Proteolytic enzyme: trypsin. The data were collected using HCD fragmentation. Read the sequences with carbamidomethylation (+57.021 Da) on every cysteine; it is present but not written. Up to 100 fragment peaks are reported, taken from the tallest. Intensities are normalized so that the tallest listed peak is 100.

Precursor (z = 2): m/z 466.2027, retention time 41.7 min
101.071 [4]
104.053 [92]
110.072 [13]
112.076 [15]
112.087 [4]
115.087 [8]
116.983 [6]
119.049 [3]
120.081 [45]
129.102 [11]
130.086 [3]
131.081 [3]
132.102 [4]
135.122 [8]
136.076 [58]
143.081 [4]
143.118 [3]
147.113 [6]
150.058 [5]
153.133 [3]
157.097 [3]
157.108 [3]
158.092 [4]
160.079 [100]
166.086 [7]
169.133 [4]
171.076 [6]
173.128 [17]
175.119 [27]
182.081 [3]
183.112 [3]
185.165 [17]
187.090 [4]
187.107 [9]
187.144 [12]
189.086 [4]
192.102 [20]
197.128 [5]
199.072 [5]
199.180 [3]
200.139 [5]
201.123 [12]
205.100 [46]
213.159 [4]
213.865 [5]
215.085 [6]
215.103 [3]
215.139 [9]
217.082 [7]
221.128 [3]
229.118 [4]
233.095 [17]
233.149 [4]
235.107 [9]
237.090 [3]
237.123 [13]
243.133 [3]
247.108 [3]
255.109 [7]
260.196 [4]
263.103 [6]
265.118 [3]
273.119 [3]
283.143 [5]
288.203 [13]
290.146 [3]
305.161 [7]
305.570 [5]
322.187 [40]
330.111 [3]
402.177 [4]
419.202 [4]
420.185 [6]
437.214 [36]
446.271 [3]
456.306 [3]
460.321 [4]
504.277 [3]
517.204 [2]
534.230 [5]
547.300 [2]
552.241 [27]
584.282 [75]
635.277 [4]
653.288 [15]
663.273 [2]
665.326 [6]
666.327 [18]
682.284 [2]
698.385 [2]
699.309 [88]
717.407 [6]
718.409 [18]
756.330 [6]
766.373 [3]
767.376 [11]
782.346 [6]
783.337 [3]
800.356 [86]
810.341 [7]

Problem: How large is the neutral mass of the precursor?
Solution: Using (m/z − 1.00728) × 2, the mass is 930.391 Da.

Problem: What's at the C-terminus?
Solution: Phenylalanine, i.e. F.

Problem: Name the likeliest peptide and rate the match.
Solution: MTDFDRF
Certainty: almost certain, 99%
Lower-ranked matches: none in contention

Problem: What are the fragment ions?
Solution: y1 at 166.086 | y2 at 322.187 | y3 at 437.214 | y4 at 584.282 | y5 at 699.309 | y6 at 800.356 | b2 at 233.095 | y2-NH3 at 305.161 | y3-H2O at 419.202 | y3-NH3 at 420.185 | y5-NH3 at 682.284 | y6-H2O at 782.346 | y6-NH3 at 783.337 | b2-H2O at 215.085 | b3-H2O at 330.111 | a2 at 205.100 | int. TD-CO at 189.086 | int. TD-H2O at 199.072 | int. TD at 217.082 | int. DF-CO at 235.107 | int. DF at 263.103 | int. DFDR at 534.230 | imm(M) at 104.053 | imm(R-NH3) at 112.087 | imm(F) at 120.081

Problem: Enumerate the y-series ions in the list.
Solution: y1, y2, y3, y4, y5 and y6.

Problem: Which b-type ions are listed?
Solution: b2.

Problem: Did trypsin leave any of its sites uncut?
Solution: Cleavage was missed after R6, for a total of 1.